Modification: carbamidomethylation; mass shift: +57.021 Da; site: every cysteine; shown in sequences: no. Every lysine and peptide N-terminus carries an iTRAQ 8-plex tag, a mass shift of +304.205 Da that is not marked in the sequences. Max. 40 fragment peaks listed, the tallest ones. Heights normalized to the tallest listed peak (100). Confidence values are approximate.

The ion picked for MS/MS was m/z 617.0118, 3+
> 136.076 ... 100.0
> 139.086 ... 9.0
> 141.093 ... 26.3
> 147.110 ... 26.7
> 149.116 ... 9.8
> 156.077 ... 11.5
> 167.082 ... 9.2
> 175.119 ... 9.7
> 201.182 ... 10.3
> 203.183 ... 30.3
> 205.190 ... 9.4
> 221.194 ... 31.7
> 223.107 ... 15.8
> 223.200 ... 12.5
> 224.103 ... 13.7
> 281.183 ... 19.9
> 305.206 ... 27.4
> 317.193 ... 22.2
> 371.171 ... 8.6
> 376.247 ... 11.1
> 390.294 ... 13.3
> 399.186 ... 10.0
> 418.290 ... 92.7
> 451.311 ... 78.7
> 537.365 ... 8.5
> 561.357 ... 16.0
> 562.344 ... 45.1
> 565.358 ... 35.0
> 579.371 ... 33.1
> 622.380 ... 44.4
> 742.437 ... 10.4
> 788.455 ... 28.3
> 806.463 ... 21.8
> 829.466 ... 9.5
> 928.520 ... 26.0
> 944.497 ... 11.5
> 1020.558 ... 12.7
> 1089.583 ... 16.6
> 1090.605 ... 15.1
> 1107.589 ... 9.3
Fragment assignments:
imm. Y 136.076
a1 390.294
internal-PSVD 399.186
b1 418.290
y1 451.311
a2 537.365
y2-H2O 561.357
y2-NH3 562.344
b2 565.358
y2 579.371
b3 622.380
y3 742.437
b5-H2O 788.455
b5 806.463
y4 829.466
y5 944.497
b7 1020.558
b8-H2O 1089.583
b8 1107.589
Candidate: IFGPSVDSYQK, very high
Elemental formula: C71[13C]14H133N19[15N]2O24
Share of listed intensity explained: 63%
Backbone bonds with an ion: 9 of 10
Source protein: Metalloendopeptidase (C7M84_020532, A0A3R7QAF3)
Measured neutral mass: 1848.014 Da
Cleavage: one end was not made by the enzyme

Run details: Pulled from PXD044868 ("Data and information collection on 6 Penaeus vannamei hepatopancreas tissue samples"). The analysed material came from Penaeus vannamei. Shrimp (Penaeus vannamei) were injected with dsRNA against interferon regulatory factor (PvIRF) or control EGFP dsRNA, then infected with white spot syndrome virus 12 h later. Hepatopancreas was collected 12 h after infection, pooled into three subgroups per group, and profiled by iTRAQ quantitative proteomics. Conditions of this sample: material: hepatopancreas; treatment: white spot syndrome virus infection; time: 12 h post infection. Digestion protease: trypsin. Tandem mass spectra were obtained on Q Exactive HF.